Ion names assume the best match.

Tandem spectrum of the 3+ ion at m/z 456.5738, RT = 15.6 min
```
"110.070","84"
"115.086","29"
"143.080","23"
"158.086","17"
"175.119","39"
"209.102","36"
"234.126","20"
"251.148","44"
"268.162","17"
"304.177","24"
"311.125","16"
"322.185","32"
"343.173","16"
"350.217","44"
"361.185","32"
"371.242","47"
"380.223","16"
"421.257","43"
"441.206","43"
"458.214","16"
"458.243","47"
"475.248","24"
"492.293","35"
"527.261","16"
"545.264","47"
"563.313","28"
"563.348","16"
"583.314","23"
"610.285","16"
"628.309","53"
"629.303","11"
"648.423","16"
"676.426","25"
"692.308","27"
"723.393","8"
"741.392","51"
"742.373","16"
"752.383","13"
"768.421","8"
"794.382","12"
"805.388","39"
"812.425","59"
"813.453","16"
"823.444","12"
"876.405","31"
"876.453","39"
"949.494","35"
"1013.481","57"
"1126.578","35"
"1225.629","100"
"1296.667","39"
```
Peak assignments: 110.07 (imm. H), 115.09 (a_2), 143.08 (b_2), 175.12 (y_1), 209.10 (int(HA)), 251.15 (int(LH)), 322.19 (int(LHA)), 343.17 (y_3-H2O), 350.22 (int(VLH)), 361.19 (y_3), 421.26 (int(AVLH)), 441.21 (y_4-NH3), 458.24 (y_4), 492.29 (b_5), 527.26 (y_5-H2O), 545.26 (y_5), 563.31 (b_6), 628.31 (y_6-CH4SO), 629.30 (y_6-CH4SO isotope), 648.42 (a_7), 676.43 (b_7), 692.31 (y_6), 741.39 (y_7-CH4SO), 805.39 (y_7), 812.43 (y_8-CH4SO), 823.44 (b_8), 876.41 (y_8), 949.49 (y_9-CH4SO), 1013.48 (y_9), 1126.58 (y_10), 1225.63 (y_11), 1296.67 (y_12)
Match: AAVLHALM[Oxidation]SPGER
Match confidence: 99%
Modifications: oxidation on M8; Theoretical neutral mass: 1366.7027 Da; Measured neutral mass: 1366.700 Da; Order not shown by the fragments: G11-E12

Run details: Experimental condition: organism: Mycobacterium bovis BCG; medium: Sauton medium; extract: SDS-PAGE gel band, in-gel trypsin digest. Protein cleavage by trypsin. Analysis was carried out on TripleTOF 5600.